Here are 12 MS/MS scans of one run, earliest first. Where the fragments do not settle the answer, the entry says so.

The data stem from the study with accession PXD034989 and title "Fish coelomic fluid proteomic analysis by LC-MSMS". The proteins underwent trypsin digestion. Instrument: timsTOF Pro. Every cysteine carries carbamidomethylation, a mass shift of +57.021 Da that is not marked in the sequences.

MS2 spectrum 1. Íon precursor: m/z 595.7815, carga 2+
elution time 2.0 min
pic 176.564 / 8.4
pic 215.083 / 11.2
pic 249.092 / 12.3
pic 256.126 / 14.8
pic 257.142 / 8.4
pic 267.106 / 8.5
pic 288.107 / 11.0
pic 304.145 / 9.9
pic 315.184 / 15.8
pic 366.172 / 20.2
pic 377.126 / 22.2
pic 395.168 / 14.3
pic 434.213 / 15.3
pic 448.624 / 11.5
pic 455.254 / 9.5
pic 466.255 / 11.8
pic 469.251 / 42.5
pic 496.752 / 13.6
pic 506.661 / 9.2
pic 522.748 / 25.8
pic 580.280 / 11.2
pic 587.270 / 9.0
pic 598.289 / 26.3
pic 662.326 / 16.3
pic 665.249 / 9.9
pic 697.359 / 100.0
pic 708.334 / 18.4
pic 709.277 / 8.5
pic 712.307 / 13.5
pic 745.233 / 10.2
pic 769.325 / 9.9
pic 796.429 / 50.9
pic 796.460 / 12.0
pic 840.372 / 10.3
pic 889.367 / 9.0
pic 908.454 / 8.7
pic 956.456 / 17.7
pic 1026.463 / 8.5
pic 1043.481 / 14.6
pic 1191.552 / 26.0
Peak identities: 469.251 -> y4, 598.289 -> y5, 697.359 -> y6, 796.429 -> y7, 956.456 -> y8, 1043.481 -> y9, 580.280 -> y5-H2O, 1026.463 -> y9-NH3, 377.126 -> b3-H2O, 587.270 -> prec-NH3^2, 267.106 -> EH internal, 395.168 -> EHQ internal
Sequence: FSCVVEHQGK (99%)
Formula: C51H79N15O16S
Monoisotopic mass: 1189.5550 Da
Precursor mass error: -5.5 ppm

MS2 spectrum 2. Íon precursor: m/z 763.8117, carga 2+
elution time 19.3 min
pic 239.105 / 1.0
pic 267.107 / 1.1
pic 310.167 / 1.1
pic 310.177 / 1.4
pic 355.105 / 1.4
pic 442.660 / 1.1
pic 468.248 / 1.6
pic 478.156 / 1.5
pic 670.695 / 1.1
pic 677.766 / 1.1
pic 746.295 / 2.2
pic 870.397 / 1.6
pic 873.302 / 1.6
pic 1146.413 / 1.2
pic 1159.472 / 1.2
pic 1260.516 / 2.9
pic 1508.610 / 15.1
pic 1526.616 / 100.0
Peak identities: 310.177 -> y2, 468.248 -> y4, 870.397 -> y7, 1159.472 -> y9, 1260.516 -> y10, 267.107 -> b2, 873.302 -> b7, 1146.413 -> b9, 1526.616 -> prec
Sequence: HETCESEWSAYK (90%)
Formula: C65H91N17O24S
Monoisotopic mass: 1525.6144 Da
Precursor mass error: -3.6 ppm

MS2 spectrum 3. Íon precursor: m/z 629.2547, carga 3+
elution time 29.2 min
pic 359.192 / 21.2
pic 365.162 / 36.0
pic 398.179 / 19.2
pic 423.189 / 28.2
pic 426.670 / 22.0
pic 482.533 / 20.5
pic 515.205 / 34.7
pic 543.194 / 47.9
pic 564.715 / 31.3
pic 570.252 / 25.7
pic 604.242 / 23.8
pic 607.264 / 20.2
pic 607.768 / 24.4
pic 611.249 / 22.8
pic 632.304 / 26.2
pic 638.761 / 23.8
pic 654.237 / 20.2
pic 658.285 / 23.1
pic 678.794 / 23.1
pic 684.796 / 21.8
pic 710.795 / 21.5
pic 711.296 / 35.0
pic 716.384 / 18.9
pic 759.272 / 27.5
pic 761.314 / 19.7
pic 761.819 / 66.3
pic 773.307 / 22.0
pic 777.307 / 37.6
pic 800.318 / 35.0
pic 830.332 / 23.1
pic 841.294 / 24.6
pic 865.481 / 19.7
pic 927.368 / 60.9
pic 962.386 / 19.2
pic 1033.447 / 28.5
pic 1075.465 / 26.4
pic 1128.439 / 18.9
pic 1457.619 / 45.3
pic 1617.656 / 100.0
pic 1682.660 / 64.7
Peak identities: 423.189 -> y3, 611.249 -> y5, 841.294 -> y7, 638.761 -> y11^2, 710.795 -> y13^2, 761.314 -> y14^2, 359.192 -> y3-CH4SO, 777.307 -> y7-CH4SO, 962.386 -> y9-CH4SO, 1075.465 -> y10-CH4SO, 678.794 -> y13-CH4SO^2, 1457.619 -> y14-CH4SO, 1617.656 -> y15-CH4SO, 711.296 -> y13^2 isotope
Sequence: GFCTGSHINADDGMEM(+15.99)K (80%) or GFCTGSHINADDGM(+15.99)EMK (5%)

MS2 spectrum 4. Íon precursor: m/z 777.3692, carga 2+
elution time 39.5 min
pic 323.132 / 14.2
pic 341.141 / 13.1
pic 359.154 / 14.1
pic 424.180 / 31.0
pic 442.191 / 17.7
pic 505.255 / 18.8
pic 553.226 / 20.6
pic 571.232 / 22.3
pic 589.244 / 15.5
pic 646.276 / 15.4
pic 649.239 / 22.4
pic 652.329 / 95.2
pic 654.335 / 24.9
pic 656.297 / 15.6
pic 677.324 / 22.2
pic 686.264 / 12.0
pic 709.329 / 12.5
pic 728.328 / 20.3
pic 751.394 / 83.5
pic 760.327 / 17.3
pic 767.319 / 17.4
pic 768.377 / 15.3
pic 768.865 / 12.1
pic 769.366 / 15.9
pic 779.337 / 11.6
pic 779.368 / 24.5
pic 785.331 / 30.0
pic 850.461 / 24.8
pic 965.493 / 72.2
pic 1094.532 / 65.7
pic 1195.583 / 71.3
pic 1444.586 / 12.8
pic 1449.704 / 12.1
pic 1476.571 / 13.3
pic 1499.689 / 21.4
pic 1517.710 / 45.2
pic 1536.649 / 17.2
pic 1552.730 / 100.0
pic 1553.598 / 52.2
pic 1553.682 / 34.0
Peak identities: 505.255 -> y4, 652.329 -> y5, 751.394 -> y6, 850.461 -> y7, 965.493 -> y8, 1094.532 -> y9, 1195.583 -> y10, 677.324 -> y12^2, 359.154 -> b4, 589.244 -> b6, 341.141 -> b4-H2O, 442.191 -> b5-H2O, 571.232 -> b6-H2O, 686.264 -> b7-H2O, 785.331 -> b8-H2O, 768.865 -> prec-NH3^2, 769.366 -> prec-NH3^2 isotope
Sequence: EAGTTEDVVFEQTK (99%)
Formula: C66H104N16O27
Monoisotopic mass: 1552.7257 Da
Precursor mass error: -1.2 ppm

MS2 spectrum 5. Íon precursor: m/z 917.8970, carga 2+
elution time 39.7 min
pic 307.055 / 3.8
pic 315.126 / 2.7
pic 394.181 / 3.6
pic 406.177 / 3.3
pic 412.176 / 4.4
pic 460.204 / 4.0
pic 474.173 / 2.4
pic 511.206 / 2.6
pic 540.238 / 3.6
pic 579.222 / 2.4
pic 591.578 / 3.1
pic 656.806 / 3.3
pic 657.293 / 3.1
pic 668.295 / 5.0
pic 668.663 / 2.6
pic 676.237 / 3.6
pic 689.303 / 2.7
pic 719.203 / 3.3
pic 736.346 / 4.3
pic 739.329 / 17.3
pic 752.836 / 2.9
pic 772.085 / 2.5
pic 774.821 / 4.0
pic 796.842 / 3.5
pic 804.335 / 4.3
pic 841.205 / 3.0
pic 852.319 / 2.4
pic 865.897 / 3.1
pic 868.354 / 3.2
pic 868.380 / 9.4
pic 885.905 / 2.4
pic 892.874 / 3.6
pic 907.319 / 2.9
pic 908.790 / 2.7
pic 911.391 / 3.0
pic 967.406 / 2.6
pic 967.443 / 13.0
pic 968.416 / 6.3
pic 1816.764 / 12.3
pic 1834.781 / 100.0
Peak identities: 540.238 -> y4, 668.295 -> y5, 739.329 -> y6, 868.380 -> y7, 967.443 -> y8, 752.836 -> y12^2, 460.204 -> b5, 868.354 -> b8, 967.406 -> b9, 1834.781 -> prec, 315.126 -> AQD internal
Sequence: VGSSENM(+15.99)FVEAQDYSR (90%)
Formula: C76H115N21O30S
Monoisotopic mass: 1833.7839 Da
Precursor mass error: -2.4 ppm

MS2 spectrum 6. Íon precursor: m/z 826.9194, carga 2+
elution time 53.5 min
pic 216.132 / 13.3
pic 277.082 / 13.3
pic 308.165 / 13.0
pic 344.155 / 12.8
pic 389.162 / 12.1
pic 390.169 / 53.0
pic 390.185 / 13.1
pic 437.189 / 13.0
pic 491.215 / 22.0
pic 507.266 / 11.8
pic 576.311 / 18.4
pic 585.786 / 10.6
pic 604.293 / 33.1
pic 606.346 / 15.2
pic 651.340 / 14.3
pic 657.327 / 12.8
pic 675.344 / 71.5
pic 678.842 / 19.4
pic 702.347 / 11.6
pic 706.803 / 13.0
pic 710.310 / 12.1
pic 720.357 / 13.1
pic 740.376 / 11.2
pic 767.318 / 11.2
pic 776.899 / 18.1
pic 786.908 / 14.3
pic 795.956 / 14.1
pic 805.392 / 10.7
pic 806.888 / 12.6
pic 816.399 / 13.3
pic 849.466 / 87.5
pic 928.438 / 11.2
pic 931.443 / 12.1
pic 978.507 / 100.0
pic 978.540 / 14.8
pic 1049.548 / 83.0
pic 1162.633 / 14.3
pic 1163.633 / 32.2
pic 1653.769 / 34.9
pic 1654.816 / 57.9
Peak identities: 606.346 -> y6, 849.466 -> y9, 978.507 -> y10, 1049.548 -> y11, 1162.633 -> y12, 491.215 -> b4, 604.293 -> b5, 675.344 -> b6, 216.132 -> y2-H2O, 657.327 -> b6-H2O, 740.376 -> b7-CH4SO, 390.169 -> LM(+15.99)E internal
Sequence: TLM(+15.99)ELAEGSVVTTASK (90%)
Formula: C69H121N17O27S
Monoisotopic mass: 1651.8339 Da
Precursor mass error: -5.8 ppm

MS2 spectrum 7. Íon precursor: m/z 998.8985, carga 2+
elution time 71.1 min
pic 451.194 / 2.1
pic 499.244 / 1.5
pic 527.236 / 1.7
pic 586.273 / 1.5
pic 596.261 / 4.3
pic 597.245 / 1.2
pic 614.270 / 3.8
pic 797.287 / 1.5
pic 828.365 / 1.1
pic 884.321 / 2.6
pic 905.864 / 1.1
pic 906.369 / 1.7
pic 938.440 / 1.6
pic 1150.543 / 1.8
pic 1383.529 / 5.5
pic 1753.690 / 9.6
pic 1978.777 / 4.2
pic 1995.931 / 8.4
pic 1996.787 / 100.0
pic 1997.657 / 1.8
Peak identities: 451.194 -> y4, 797.287 -> y7, 884.321 -> y8, 1383.529 -> y12, 1753.690 -> y15, 905.864 -> y16^2, 527.236 -> b4, 614.270 -> b5, 596.261 -> b5-H2O, 499.244 -> a4, 586.273 -> a5, 1996.787 -> prec, 906.369 -> y16^2 isotope
Sequence: WGPWSPESWSACDGCSK (90%)
Formula: C87H117N23O28S2
Monoisotopic mass: 1995.7880 Da
Precursor mass error: -2.8 ppm

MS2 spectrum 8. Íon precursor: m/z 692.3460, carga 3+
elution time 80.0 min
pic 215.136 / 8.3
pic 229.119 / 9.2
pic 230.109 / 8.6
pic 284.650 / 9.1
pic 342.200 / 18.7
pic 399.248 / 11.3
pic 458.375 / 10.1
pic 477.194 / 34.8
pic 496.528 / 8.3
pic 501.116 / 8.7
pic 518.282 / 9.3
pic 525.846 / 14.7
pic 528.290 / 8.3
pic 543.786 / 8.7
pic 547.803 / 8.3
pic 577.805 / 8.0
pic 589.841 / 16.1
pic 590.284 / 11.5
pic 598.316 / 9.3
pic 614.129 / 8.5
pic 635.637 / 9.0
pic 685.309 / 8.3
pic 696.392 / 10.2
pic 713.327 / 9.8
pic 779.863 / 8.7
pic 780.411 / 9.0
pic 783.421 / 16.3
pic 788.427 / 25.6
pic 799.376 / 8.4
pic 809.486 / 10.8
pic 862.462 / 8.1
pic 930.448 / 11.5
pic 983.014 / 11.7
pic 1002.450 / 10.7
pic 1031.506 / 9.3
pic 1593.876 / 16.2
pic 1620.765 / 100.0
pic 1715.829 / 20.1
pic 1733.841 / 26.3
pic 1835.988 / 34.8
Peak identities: 930.448 -> y8, 1031.506 -> y9, 1620.765 -> y14, 1733.841 -> y15, 229.119 -> b2, 342.200 -> b3, 1715.829 -> y15-H2O, 590.284 -> PTYDI internal
Sequence: DIILPTYDITHSSLEAMR (85%)
Formula: C91H147N23O30S
Monoisotopic mass: 2074.0405 Da
Precursor mass error: -11.7 ppm

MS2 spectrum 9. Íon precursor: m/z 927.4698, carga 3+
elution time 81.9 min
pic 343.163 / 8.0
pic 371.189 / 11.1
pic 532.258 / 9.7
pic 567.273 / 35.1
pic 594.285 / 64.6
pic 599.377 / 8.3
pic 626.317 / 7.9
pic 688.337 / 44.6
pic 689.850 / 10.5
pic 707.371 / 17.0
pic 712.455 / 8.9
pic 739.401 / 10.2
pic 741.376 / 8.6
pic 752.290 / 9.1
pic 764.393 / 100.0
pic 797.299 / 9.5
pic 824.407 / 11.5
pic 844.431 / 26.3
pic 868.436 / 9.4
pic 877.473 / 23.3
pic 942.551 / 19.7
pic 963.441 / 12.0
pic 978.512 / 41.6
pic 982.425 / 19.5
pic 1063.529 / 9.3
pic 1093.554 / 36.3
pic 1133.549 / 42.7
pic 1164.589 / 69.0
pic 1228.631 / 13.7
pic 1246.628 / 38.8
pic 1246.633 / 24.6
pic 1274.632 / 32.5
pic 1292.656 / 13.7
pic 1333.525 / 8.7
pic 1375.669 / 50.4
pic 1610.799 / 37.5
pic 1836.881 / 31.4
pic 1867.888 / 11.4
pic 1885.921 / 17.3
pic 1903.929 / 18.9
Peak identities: 594.285 -> y5, 707.371 -> y6, 764.393 -> y7, 877.473 -> y8, 978.512 -> y9, 1093.554 -> y10, 1164.589 -> y11, 1292.656 -> y12, 963.441 -> b9, 1133.549 -> b11, 567.273 -> b11^2, 1246.633 -> b12, 1375.669 -> b13, 688.337 -> b13^2, 844.431 -> b16^2, 1903.929 -> b18, 1274.632 -> y12-H2O, 1228.631 -> b12-H2O, 1885.921 -> b18-H2O
Sequence: DYTKPAETGVAIELQADTIGIGENFK (90%)
Formula: C123H194N30O43
Monoisotopic mass: 2779.3916 Da
Precursor mass error: -1.4 ppm

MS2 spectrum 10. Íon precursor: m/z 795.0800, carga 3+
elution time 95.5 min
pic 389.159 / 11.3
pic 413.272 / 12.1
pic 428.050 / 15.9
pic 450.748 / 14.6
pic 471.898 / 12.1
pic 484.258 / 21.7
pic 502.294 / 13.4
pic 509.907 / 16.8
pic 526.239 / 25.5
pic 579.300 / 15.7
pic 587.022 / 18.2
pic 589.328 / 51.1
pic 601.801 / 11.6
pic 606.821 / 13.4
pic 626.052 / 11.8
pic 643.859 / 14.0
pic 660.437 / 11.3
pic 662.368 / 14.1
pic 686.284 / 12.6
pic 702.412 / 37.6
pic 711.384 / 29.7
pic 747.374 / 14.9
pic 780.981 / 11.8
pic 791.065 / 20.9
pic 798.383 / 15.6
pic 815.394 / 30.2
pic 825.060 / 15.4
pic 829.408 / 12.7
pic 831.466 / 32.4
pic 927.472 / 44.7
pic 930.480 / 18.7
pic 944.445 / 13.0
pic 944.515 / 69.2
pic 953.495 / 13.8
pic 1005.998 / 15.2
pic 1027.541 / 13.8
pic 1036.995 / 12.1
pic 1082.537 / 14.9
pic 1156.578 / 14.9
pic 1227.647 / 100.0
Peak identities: 502.294 -> y4, 589.328 -> y5, 702.412 -> y6, 944.515 -> y8, 1227.647 -> y10, 815.394 -> b7, 1027.541 -> b9, 1156.578 -> b10, 927.472 -> y8-NH3, 526.239 -> PWNQ internal
Sequence: VIVDLCDLVEPWNQLSQVQK (90%)
Formula: C106H171N27O33S
Monoisotopic mass: 2382.2253 Da
Precursor mass error: -3.0 ppm

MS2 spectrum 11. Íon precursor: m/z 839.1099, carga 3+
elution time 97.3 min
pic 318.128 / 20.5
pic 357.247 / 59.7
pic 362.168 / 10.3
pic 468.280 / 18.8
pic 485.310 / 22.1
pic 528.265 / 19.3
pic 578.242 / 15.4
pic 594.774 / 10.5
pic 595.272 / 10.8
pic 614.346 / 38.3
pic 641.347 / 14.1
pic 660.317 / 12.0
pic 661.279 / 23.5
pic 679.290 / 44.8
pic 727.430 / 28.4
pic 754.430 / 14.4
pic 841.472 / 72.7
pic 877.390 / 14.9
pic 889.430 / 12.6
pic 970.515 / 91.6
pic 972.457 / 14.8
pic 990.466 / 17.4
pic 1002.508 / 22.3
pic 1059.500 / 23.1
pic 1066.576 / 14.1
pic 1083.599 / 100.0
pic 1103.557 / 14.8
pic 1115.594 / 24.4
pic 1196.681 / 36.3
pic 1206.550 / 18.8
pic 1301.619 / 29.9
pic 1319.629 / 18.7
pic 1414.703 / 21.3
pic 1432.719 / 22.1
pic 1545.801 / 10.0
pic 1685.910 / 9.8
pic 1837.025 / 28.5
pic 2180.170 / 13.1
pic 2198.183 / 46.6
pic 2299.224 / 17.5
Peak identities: 357.247 -> y3, 485.310 -> y4, 614.346 -> y5, 727.430 -> y6, 841.472 -> y7, 970.515 -> y8, 1083.599 -> y9, 1196.681 -> y10, 1837.025 -> y16, 2198.183 -> y19, 2299.224 -> y20, 318.128 -> b3, 578.242 -> b5, 679.290 -> b6, 877.390 -> b8, 990.466 -> b9, 1206.550 -> b11, 1319.629 -> b12, 1432.719 -> b13, 1545.801 -> b14, 468.280 -> y4-NH3, 1066.576 -> y9-NH3, 2180.170 -> y19-H2O, 661.279 -> b6-H2O, 972.457 -> b9-H2O, 1059.500 -> b10-H2O, 1301.619 -> b12-H2O, 1414.703 -> b13-H2O, 362.168 -> TPY internal, 528.265 -> PTLSE internal, 641.347 -> PTLSEL internal
Sequence: TDTPYTPTLSELIIENIEQPLK (99%)
Formula: C113H183N25O39
Monoisotopic mass: 2514.3105 Da
Precursor mass error: -1.0 ppm

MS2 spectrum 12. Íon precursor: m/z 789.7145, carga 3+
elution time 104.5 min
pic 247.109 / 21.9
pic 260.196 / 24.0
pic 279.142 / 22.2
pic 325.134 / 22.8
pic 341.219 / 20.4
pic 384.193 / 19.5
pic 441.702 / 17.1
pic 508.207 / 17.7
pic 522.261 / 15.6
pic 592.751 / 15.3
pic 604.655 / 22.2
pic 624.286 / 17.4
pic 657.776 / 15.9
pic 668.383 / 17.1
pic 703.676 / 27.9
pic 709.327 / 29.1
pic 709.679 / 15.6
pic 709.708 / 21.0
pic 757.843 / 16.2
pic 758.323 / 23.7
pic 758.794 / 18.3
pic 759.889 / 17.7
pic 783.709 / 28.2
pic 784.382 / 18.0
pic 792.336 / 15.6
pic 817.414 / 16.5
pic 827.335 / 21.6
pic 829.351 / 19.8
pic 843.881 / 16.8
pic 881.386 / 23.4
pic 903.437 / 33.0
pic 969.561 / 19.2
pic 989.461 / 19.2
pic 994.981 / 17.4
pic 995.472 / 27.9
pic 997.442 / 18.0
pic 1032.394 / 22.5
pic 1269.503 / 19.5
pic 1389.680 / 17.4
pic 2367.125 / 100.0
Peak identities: 260.196 -> y2, 881.386 -> b8, 783.709 -> prec-H2O^3, 2367.125 -> prec
Sequence: ELHSEVDAVFSYEGHLYMIK (60%)